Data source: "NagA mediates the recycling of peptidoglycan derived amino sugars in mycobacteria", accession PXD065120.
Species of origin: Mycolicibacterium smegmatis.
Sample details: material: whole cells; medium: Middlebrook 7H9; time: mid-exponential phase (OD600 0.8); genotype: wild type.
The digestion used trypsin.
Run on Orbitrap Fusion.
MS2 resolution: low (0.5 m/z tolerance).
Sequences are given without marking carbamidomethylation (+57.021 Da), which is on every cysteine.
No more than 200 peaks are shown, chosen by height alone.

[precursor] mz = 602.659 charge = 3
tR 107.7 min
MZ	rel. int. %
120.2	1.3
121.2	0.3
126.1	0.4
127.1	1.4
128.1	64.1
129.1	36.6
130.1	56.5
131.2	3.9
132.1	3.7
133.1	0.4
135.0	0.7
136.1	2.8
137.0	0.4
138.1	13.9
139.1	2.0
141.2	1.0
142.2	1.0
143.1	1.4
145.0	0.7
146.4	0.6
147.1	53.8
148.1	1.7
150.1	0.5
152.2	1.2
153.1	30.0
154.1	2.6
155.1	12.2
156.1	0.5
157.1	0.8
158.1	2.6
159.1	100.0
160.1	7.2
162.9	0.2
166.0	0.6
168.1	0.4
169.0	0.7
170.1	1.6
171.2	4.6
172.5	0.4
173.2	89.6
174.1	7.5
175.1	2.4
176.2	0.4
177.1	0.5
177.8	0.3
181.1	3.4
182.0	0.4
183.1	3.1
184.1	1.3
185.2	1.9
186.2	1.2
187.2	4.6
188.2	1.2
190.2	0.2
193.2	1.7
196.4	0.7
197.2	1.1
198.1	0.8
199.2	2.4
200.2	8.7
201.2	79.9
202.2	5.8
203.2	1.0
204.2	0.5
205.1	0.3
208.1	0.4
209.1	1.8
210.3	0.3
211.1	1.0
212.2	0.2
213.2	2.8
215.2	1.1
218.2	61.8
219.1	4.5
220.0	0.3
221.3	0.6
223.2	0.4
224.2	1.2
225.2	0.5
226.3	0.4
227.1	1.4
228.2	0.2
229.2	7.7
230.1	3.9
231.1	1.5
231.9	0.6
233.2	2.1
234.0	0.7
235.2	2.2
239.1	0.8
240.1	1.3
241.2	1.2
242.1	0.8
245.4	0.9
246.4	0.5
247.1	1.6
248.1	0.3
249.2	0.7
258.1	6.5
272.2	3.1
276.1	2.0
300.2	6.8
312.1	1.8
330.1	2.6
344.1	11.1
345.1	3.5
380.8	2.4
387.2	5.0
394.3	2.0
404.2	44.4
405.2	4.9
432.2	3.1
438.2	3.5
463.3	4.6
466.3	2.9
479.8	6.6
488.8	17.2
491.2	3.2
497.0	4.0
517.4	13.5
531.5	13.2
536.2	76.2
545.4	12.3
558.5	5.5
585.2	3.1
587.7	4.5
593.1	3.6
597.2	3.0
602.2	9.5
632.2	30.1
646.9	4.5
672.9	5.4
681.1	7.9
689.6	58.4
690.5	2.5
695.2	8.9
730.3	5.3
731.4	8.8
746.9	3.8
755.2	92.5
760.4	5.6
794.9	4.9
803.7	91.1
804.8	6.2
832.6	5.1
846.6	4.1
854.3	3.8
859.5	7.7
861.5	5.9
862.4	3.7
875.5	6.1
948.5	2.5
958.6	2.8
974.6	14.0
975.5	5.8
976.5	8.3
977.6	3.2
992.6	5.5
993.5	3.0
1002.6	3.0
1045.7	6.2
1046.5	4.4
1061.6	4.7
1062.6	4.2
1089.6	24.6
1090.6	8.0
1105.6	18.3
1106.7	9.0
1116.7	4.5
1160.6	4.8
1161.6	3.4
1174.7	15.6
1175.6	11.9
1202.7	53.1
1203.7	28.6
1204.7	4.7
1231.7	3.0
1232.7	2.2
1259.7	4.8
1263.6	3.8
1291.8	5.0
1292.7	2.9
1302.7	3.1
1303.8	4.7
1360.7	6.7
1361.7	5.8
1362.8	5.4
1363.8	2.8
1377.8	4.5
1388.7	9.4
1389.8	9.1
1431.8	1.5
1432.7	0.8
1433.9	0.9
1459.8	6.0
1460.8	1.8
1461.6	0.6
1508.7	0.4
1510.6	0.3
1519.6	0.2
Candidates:
1. VTPMDFLRDTLLWAK (prob. 0.99)
Formula: C84H132N20O22S; Theoretical neutral mass: 1804.9546 Da; Backbone bonds with an ion: 12 of 14; Protein's organism: Mycolicibacterium smegmatis
What each peak is: 130.1 y_1-NH3, 147.1 y_1, 159.1 imm(W), 173.2 a_2, 183.1 b_2-H2O, 200.2 y_2-H2O, 201.2 b_2, 218.2 y_2, 387.2 y_3-NH3, 404.2 y_3, 405.2 y_3+i, 517.4 y_4, 536.2 y_13³⁺, 558.5 y_9²⁺, 632.2 y_10²⁺, 689.6 y_11²⁺, 731.4 y_6, 755.2 y_12²⁺, 803.7 y_13²⁺, 846.6 y_7, 1002.6 y_8, 1377.8 y_11